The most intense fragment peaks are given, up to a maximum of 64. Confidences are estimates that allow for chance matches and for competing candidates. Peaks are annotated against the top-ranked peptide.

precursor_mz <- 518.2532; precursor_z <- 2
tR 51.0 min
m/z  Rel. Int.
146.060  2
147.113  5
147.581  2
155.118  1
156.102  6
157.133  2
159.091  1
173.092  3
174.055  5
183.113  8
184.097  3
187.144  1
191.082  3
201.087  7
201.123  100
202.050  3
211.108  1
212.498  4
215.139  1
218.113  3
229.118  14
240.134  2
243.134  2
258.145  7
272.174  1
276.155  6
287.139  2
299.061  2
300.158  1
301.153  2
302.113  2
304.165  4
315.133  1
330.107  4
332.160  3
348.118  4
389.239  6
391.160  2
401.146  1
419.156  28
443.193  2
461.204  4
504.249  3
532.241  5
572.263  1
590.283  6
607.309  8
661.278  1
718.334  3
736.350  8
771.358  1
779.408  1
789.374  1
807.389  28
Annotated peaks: 147.113 y1; 276.155 y2; 389.239 y3; 607.309 y4; 736.350 y5; 807.389 y6; 229.118 b2; 300.158 b3; 258.145 y2-18; 590.283 y4-17; 718.334 y5-18; 789.374 y6-18; 211.108 b2-18; 201.123 a2; 173.092 AE-28 internal; 201.087 AE internal; 215.139 LE-28 internal; 243.134 LE internal; 304.165 W[+31.9898]L-28 internal; 330.107 EW[+31.9898]-18 internal; 332.160 W[+31.9898]L internal; 348.118 EW[+31.9898] internal; 401.146 AEW[+31.9898]-18 internal; 419.156 AEW[+31.9898] internal; 443.193 EW[+31.9898]L-18 internal; 461.204 EW[+31.9898]L internal; 532.241 LAEW[+31.9898] internal; 159.091 immonium W
Peptide matches:
1) DLAEW[+31.9898]LEK, probable, 90%
Chemical formula: C46H70N10O17
Theoretical neutral mass: 1034.4920 Da
Intensity explained: 80%
Bonds covered: 6 of 7
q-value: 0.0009
Species: Homo sapiens
Stretches of unproven order: D1-L2

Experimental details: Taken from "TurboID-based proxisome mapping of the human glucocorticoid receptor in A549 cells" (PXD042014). Taxonomy: Homo sapiens. Experimental condition: strain: A549; material: cells; extract: streptavidin pull-down of biotinylated proteins. enzyme=trypsin. Fragmentation by HCD; spectra measured on Q Exactive HF.